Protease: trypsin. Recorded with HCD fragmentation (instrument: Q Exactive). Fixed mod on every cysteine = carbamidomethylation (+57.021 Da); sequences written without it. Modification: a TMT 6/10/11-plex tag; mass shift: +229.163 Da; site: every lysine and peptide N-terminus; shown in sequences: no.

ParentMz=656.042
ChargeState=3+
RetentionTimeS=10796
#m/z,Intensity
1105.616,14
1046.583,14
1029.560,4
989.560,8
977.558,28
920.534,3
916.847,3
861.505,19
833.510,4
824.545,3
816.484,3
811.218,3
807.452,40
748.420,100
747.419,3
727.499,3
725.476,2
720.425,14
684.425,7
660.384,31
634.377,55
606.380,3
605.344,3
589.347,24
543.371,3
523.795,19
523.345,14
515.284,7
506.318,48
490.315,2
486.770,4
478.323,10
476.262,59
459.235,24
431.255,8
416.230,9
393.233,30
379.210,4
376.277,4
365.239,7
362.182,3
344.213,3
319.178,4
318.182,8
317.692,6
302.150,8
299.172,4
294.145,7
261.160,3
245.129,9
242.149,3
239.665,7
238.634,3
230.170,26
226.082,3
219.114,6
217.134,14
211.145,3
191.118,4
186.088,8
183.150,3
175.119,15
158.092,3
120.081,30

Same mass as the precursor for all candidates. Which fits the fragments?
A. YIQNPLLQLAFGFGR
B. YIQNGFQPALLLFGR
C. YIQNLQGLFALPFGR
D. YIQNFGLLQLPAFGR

The answer is C.

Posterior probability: 99%
Ions assigned: 748.420: b4; 476.262: y4; 634.377: b3; 506.318: b2; 807.452: y7; 660.384: y6; 120.081: Imm-F; 393.233: b1; 977.558: y9; 230.170: whole tag; 459.235: y4-NH3; 589.347: y5; 861.505: b5; 175.119: y1; 217.134: internal-PF-CO; 720.425: a4; 1046.583: b7; 1105.616: y10; 478.323: a2; 245.129: internal-PF; 186.088: internal-QG; 989.560: b6; 302.150: internal-PFG; 318.182: internal-GLF; 365.239: a1; 219.114: internal-FA; 379.210: y3; 833.510: a5; 1029.560: b7-NH3; 299.172: internal-LQG; 191.118: internal-FA-CO; 920.534: y8; 606.380: a3; 362.182: y3-NH3; 158.092: y1-NH3; 211.145: internal-LP; 183.150: internal-LP-CO; 238.634: y4++; 242.149: internal-IQ; 261.160: internal-LF